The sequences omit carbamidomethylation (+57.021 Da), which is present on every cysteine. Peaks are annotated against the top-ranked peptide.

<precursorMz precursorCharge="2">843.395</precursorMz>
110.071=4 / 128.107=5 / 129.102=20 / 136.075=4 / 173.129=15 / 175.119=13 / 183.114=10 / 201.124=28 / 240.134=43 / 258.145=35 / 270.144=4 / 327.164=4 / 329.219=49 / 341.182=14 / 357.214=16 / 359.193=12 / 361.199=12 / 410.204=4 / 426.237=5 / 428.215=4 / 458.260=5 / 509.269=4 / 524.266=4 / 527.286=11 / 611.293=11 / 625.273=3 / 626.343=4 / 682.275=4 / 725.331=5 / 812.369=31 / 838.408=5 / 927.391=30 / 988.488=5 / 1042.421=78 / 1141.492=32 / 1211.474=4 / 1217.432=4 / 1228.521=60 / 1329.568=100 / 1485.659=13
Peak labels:
y1 +R	175.119
y2 +W	361.199
y3 +Y	524.266
y4 +S	611.293
y5 +N	725.331
y6 +S	812.369
y7 +D	927.391
y8 +D	1042.421
y9 +V	1141.492
y10 +S	1228.521
y11 +T	1329.568
y13 +GV	1485.659
b2 +VT	201.124
b3 +G	258.145
b4 +V	357.214
b5 +T	458.260
b2-H2O	183.114
b3-H2O	240.134
b6-H2O	527.286
b7-H2O	626.343
a2	173.129
a4	329.219
internal-TGVT	359.193
imm Y	136.075
Candidates:
* VTGVTSVDDSNSYWR, probability 0.99
PTMs: none
Bonds covered: 13 of 14
Order taken from the database: V1-T2

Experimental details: Source organism: Homo sapiens. Method used for fragmentation: HCD.